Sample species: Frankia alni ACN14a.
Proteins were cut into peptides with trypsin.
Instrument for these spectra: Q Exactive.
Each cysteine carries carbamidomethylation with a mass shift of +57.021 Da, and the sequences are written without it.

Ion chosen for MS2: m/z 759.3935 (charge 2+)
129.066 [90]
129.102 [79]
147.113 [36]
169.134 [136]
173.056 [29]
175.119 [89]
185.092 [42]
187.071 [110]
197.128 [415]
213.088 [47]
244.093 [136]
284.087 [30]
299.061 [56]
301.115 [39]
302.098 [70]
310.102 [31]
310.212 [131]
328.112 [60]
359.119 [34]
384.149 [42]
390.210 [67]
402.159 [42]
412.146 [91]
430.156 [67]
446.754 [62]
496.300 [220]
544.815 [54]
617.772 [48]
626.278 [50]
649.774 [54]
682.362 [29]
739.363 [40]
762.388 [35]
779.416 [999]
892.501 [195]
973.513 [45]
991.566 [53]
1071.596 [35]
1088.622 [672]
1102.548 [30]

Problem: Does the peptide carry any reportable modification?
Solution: Negative.

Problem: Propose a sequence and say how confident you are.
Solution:
1) GADGEPVIPADAHIR, 90%

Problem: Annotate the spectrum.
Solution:
175.119,y1
496.300,y4
682.362,y6
779.416,y7
390.210,y7(2+)
892.501,y8
446.754,y8(2+)
991.566,y9
1088.622,y10
544.815,y10(2+)
129.066,b2
244.093,b3
301.115,b4
430.156,b5
626.278,b7
739.363,b8
762.388,y7-NH3
1071.596,y10-NH3
412.146,b5-H2O
402.159,a5
169.134,internal PV-CO
173.056,internal DG
187.071,internal AD
197.128,internal PV
284.087,internal DGE-H2O
302.098,internal DGE
310.212,internal PVI